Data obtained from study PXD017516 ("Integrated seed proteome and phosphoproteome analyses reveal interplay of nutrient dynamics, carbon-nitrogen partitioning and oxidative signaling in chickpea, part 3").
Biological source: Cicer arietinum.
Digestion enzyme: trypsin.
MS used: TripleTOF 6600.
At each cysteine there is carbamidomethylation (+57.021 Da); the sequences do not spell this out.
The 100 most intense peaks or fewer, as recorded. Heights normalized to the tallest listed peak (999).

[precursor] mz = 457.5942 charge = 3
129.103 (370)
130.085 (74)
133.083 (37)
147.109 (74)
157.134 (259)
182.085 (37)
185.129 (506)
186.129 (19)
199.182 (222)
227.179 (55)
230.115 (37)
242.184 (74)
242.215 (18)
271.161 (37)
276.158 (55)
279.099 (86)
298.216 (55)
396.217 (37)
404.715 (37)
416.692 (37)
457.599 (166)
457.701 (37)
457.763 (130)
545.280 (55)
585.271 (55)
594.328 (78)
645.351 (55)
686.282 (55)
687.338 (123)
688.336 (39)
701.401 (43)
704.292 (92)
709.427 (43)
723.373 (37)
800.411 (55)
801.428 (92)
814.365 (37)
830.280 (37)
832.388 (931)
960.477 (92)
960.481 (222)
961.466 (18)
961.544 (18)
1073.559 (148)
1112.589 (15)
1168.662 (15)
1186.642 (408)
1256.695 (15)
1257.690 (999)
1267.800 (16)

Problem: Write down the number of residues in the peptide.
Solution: The peptide has 12 residues.

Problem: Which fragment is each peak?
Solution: y2 +EK = 276.16; y7 = 832.39; y7++ = 416.69; y8 +K = 960.48; y9 +I = 1073.56; y10 +L = 1186.64; y11 +A = 1257.69; b2 +IA = 185.13; b3 +L = 298.22; y1-H2O = 129.10; y1-NH3 = 130.09; y7-H2O = 814.37; y10-H2O = 1168.66; a2 = 157.13; precursor+++ = 457.60; internal-IK = 242.18; internal-PGELCE = 686.28

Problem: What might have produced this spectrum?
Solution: IALIKPGELCEK - 0.99

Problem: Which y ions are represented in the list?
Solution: y2, y7, y8, y9, y10 and y11.